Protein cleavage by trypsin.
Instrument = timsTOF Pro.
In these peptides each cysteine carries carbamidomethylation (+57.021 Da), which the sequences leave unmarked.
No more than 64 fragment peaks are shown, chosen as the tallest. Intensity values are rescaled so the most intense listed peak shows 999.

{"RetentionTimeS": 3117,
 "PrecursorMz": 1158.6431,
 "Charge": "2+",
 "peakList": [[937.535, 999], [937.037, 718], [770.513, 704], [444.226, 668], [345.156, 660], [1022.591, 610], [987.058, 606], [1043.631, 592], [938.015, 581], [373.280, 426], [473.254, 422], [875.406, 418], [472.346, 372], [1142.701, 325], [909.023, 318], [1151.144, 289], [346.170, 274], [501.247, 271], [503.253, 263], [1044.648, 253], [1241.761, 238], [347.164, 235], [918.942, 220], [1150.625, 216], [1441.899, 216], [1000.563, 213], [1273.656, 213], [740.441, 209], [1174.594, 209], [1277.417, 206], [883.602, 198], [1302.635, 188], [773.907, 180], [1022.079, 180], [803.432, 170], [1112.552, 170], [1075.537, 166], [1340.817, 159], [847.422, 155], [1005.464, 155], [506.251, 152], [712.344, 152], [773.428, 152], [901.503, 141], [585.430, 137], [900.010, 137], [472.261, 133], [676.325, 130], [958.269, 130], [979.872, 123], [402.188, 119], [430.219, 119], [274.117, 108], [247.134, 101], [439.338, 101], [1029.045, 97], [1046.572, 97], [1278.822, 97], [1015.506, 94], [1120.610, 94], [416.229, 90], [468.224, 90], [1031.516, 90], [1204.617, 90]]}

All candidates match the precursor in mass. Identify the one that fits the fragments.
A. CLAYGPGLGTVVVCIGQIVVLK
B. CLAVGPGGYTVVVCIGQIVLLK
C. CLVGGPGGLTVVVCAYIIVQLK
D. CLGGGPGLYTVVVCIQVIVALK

CLAVGPGGYTVVVCIGQIVLLK, listed as B.

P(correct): 0.99
Annotated peaks:
274.12 b2
345.16 b3
373.28 y3
416.23 a4
444.23 b4
472.26 internal-VVCI
472.35 y4
473.25 a5
501.25 b5
585.43 y5
712.34 b8
770.51 y7
875.41 b9
883.60 y8
900.01 y17-NH3++
937.04 y18++
937.54 y18++ iso1
1022.08 y20++
1043.63 y9
1075.54 b11
1142.70 y10
1174.59 b12
1241.76 y11
1273.66 b13
1340.82 y12
1441.90 y13